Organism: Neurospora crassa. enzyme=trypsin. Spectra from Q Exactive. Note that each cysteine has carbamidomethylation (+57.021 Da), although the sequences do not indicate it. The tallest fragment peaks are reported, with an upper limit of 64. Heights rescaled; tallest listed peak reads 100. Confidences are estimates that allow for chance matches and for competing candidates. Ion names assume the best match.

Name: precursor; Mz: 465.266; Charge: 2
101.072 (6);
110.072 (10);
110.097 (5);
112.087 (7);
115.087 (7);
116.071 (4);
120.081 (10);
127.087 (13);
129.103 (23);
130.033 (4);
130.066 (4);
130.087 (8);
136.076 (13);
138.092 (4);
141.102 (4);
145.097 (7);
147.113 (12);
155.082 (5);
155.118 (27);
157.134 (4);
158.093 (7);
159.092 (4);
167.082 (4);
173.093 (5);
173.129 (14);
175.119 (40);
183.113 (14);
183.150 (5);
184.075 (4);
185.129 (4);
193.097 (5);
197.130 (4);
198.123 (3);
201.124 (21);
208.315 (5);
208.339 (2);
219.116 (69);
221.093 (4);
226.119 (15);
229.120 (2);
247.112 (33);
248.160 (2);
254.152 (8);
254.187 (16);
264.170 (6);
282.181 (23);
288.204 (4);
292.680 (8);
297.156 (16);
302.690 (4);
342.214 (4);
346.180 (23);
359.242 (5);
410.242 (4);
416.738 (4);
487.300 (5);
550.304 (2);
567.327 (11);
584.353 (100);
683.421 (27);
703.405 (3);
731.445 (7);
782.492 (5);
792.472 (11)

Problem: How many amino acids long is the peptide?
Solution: It has 8 residues.

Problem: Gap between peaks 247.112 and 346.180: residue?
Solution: The residue matching the gap of 99.068 is valine (V), residue mass 99.068.

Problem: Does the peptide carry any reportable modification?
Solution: Yes. To be listed: oxidation on M1.

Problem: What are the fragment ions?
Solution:
101.072  imm(Q)
112.087  imm(R-NH3)
157.134  internal AL-CO
158.093  y1-NH3
175.119  y1
183.113  b2-CH4SO
185.129  internal AL
197.130  internal VP
198.123  internal PQ-CO
219.116  a2
226.119  internal PQ
247.112  b2
282.181  b3-CH4SO
288.204  y2
292.680  y5(2+)
297.156  internal PQA
342.214  y6(2+)
346.180  b3
359.242  y3
410.242  internal PQAL
487.300  y4
567.327  y5-NH3
584.353  y5
683.421  y6
782.492  y7

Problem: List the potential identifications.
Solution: M[+15.9949]VVPQALR
Conf.: almost certain

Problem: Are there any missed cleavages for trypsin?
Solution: It has none.

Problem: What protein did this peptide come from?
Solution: Large ribosomal subunit protein uL13 (crp-46, Q9P720), residues 120 to 127 (shared; other genes: 1).